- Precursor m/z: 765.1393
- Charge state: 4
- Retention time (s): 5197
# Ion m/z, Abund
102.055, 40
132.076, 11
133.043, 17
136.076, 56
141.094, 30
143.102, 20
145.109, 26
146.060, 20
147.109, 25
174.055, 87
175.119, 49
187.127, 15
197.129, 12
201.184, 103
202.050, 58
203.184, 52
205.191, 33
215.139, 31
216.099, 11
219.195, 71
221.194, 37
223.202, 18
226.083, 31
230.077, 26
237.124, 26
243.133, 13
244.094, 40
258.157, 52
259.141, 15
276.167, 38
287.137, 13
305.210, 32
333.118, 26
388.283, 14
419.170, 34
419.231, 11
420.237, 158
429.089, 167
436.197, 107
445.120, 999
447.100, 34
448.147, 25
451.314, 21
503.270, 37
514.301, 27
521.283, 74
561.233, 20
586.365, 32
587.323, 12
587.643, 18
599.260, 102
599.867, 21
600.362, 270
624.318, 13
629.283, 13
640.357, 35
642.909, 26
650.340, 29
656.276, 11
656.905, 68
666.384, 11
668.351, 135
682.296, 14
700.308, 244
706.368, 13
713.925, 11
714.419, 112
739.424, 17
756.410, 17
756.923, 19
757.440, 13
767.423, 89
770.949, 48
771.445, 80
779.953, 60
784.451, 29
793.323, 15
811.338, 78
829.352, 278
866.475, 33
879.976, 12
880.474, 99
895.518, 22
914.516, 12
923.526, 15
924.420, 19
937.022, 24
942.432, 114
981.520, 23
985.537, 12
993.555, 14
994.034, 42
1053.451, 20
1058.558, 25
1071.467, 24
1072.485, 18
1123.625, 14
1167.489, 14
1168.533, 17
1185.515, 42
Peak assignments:
ion	m/z
y1 +R	175.119
y2 +T	276.167
y3 +C(+57.02)	436.197
y4 +Y	599.260
y5 +T	700.308
y6 +E	829.352
y7 +L	942.432
y8 +E	1071.467
y9 +N	1185.515
b1 +(+304.21)-D	420.237
b2 +T	521.283
b3 +F	668.351
b4 +V	767.423
b5++ +K(+304.21)	600.362
b6++ +L	656.905
b7++ +D	714.419
b8++ +N	771.445
b9++ +W(+31.99)	880.474
b10++ +L	937.022
b11++ +N	994.034
b12++ +E	1058.558
y2-H2O	258.157
y2-NH3	259.141
y3-NH3	419.170
y5-H2O	682.296
y6-H2O	811.338
y7-H2O	924.420
y8-H2O	1053.451
y9-H2O	1167.489
b2-H2O	503.270
b3-H2O	650.340
b11-NH3++	985.537
a3	640.357
a4	739.424
int. EL-CO	215.139
int. NE-CO	216.099
int. NE-H2O	226.083
int. DN	230.077
int. EL	243.133
int. NE	244.094
int. NW(+31.99)	333.118
int. DNW(+31.99)	448.147
int. LDNW(+31.99)	561.233
E immonium	102.055
C(cam) immonium	133.043
Y immonium	136.076
intact tag	305.210
y8 13C	1072.485
Possible peptides:
* (+304.21)-DTFVK(+304.21)LDNW(+31.99)LNELETYC(+57.02)TR (confidence 90%)
Elemental formula: C121[13C]14H209N33[15N]2O43S; Theoretical neutral mass: 3056.5375 Da; Error: -3.1 ppm; Share of listed intensity explained: 54%; Source protein: Ras-related protein Rab-18 (Rab18, Q5EB77); Position in protein: 94-112; Observed mass: 3056.528 Da; Order not fixed by the main ion series: none

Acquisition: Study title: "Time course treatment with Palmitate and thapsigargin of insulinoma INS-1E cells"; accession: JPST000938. This sample is of Rattus rattus origin. The protease here was trypsin. Spectra were recorded on LTQ Orbitrap Velos using HCD fragmentation.